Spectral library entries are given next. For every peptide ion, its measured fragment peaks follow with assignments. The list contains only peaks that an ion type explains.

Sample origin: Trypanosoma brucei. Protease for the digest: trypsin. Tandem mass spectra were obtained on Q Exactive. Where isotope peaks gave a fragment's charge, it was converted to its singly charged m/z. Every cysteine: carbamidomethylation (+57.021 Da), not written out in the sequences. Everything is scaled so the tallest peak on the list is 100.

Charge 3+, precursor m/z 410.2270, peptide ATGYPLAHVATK
110.072 12 H immonium
129.103 34 y1-H2O
130.087 12 y1-NH3
131.082 6 internal TG-CO
136.076 66 Y immonium
145.098 30 a2
147.113 18 y1
155.082 5 b2-H2O
157.134 11 internal LA-CO
159.077 6 internal TG
173.093 14 b2
183.150 17 internal PL-CO
185.128 4 internal LA
201.124 6 y4-NH3²⁺
211.144 7 internal PL
212.103 5 b3-H2O
248.161 6 y2
308.174 4 internal AHV
319.198 5 y3
370.227 3 y7²⁺
418.265 7 y4
500.285 4 y9²⁺
518.308 9 internal PLAHV
555.326 10 y5
626.364 28 y6
739.449 16 y7
836.500 100 y8
P(correct): 0.99

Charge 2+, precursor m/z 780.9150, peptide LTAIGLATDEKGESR
171.113 1 internal IG
173.093 1 internal TA
175.119 3 y1
187.144 4 a2
197.129 18 b2-H2O
215.139 10 b2
242.151 2 internal AIG
262.151 12 y2
268.166 44 b3-H2O
284.197 1 internal IGL
286.176 14 b3
343.198 7 internal TAIG
355.231 1 internal AIGL
438.269 5 b5-H2O
448.216 1 y4
456.284 5 b5
553.276 3 y10²⁺
576.309 9 y5
673.852 3 y13²⁺
705.354 14 y6
724.375 3 y14²⁺
771.901 5 p-H2O²⁺
820.374 9 y7
921.423 33 y8
992.464 52 y9
1105.548 17 y10
1145.527 2 y11-NH3
1162.572 100 y11
1275.646 25 y12
1346.670 9 y13
1560.821 85 p
P(correct): 0.99

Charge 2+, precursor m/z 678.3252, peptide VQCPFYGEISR
101.072 4 Q immonium
120.081 14 F immonium
133.043 12 C(cam) immonium
136.076 22 Y immonium
175.119 13 y1
211.108 15 b2-NH3
228.135 50 b2
388.165 13 b3
405.161 3 internal CPF
556.249 3 y9-NH3²⁺
561.295 14 y5
724.355 14 y6
871.437 4 y7
968.486 100 y8
1128.510 14 y9
P(correct): 0.99

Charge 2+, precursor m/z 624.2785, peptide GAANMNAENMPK
101.072 72 a2
102.055 28 E immonium
104.053 19 M immonium
129.066 62 b2
129.103 97 y1-H2O
130.087 32 y1-NH3
147.113 63 y1
200.104 39 b3
244.166 100 y2
489.249 27 y4
618.294 19 y5
689.329 63 y6
786.339 19 y7-NH3
803.371 92 y7
934.408 54 y8
P(correct): 0.99